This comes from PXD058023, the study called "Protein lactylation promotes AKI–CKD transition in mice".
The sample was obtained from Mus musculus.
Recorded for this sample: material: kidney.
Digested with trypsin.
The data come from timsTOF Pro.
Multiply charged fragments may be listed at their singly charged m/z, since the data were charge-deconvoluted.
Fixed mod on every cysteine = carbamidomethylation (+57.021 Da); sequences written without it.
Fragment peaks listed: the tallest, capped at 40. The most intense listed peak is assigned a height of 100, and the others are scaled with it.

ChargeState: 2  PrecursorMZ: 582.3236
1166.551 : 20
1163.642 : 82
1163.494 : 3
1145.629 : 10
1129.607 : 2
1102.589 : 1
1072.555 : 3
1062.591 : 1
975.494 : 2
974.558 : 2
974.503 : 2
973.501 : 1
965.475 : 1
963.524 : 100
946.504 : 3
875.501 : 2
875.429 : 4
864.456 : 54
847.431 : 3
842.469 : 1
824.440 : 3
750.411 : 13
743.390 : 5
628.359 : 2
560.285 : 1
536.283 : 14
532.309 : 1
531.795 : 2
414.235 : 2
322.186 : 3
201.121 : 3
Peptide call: TVVNK[hydroxyisobutyryl]DVFR, 90%
Theoretical neutral mass: 1162.6346 Da | Intensity explained: 84% | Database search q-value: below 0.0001 | From protein: Large ribosomal subunit protein eL27 (Rpl27, P61358) | Residues: 94-102 | Species: Mus musculus | Neutral mass: 1162.633 Da | Residues the ladder does not order: F8-R9
What each peak is: b2 at 201.121 | y2 at 322.186 | b4 at 414.235 | y8²⁺ at 531.795 | y4 at 536.283 | b5 at 628.359 | b6 at 743.390 | y5 at 750.411 | b7-H2O at 824.440 | b7 at 842.469 | y6-NH3 at 847.431 | y6 at 864.456 | y7-NH3 at 946.504 | y7 at 963.524 | y8 at 1062.591 | p at 1163.642